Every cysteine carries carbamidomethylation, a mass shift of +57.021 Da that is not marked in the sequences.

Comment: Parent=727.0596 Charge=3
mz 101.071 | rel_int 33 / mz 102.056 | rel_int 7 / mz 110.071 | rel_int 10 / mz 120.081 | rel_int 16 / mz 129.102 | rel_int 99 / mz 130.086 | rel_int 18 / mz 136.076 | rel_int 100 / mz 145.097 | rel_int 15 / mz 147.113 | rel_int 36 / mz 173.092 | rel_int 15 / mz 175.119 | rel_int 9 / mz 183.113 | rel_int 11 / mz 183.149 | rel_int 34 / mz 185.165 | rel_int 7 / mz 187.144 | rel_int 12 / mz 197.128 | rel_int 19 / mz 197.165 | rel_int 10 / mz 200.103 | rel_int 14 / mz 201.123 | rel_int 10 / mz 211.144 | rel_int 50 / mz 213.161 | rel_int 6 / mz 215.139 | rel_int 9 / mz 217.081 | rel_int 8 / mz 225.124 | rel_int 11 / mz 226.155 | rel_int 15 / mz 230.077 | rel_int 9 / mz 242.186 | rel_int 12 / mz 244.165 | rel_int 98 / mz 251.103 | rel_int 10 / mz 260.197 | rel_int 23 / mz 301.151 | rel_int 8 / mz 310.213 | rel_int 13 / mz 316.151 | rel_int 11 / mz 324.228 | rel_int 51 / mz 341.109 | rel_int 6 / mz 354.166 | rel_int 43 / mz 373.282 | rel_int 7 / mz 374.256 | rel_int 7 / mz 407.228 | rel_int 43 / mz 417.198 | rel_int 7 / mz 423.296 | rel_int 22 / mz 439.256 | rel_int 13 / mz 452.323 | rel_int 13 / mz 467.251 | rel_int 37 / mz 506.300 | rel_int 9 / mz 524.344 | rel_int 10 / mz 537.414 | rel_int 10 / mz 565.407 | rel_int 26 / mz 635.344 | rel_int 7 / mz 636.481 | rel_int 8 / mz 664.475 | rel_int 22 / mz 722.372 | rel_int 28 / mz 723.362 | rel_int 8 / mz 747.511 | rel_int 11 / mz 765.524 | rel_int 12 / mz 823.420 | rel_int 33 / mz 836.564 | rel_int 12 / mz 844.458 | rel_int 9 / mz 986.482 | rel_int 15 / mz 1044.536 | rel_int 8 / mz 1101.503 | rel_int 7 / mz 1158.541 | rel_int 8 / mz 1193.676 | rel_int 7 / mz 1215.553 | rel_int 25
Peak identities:
mz,ion
101.071,imm Q
102.056,imm E
129.102,y1-18
130.086,y1-17
136.076,imm Y
145.097,internal TA-28
147.113,y1
173.092,internal TA
183.113,internal VT-18
183.149,internal LP-28
185.165,internal IV-28
200.103,internal AQ
201.123,internal VT
211.144,internal LP
213.161,internal IV
217.081,internal SE
226.155,y2-18
230.077,internal GGD
242.186,b2
244.165,y2
301.151,internal TAQ
316.151,internal SEV
324.228,b6-17^2+
374.256,b7-18^2+
407.228,y3
417.198,internal TSEV
423.296,internal PIIV
452.323,b4
506.300,y4
524.344,internal PIIVT
537.414,a5
565.407,b5
635.344,y5
636.481,a6
664.475,b6
722.372,y6
747.511,b7-18
765.524,b7
823.420,y7
836.564,b8
986.482,y8
1101.503,y9
1158.541,y10
1215.553,y11
Rank 1: KLPIIVTAQGGDYTSEVYPK (secure, 99%)
Chemical formula: C100H159N23O31; Calculated monoisotopic mass: 2178.1572 Da; Precursor error: -0.1 ppm; Explained intensity: 78%; Cleavages seen: 17 of 19; Protein: Aspartate-semialdehyde dehydrogenase (asd, A0ABR4RDB9); Location: 66-85; Protein's organism: Bordetella bronchiseptica; Residues whose order the peaks leave open: K1-L2, P3-I4

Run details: Taxonomy: Bordetella bronchiseptica. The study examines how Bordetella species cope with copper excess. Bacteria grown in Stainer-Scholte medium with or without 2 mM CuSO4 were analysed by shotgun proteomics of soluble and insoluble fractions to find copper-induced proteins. Experimental condition: material: cells; medium: Stainer-Scholte medium. Peptides were generated by digestion with trypsin. The measurements were made on Q Exactive.